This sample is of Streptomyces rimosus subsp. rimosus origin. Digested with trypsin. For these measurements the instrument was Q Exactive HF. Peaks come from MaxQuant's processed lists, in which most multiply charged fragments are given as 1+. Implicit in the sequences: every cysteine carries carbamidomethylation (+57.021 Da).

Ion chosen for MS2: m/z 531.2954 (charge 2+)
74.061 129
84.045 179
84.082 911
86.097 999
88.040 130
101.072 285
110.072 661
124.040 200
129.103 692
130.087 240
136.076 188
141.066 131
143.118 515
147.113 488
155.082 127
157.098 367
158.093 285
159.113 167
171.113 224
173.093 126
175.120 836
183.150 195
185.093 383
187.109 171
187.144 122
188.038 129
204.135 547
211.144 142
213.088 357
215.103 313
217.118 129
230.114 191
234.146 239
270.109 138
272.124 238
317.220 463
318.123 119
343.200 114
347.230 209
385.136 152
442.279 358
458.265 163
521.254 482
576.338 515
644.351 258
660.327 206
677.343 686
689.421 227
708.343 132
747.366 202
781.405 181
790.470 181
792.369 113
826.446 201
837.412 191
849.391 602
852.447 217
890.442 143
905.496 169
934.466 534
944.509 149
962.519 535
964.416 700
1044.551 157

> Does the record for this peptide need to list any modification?
No, none.

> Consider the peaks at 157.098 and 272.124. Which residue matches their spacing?
They sit 115.026 apart, and that matches aspartate (D) (residue mass 115.027).

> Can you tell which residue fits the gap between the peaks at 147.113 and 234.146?
Measured gap 87.033 versus residue mass 87.032: a match to serine (S).

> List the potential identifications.
  VGDTITQLSK [0.99]

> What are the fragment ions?
147.113 is y1, 234.146 is y2, 347.230 is y3, 576.338 is y5, 689.421 is y6, 790.470 is y7, 905.496 is y8, 962.519 is y9, 157.098 is b2, 272.124 is b3, 130.087 is y1-NH3, 217.118 is y2-NH3, 458.265 is y4-NH3, 944.509 is y9-H2O, 129.103 is a2, 343.200 is int. ITQ, 74.061 is immonium T, 84.045 is immonium Q-NH3, 84.082 is immonium K-NH3, 86.097 is immonium L/I, 88.040 is immonium D, 101.072 is immonium Q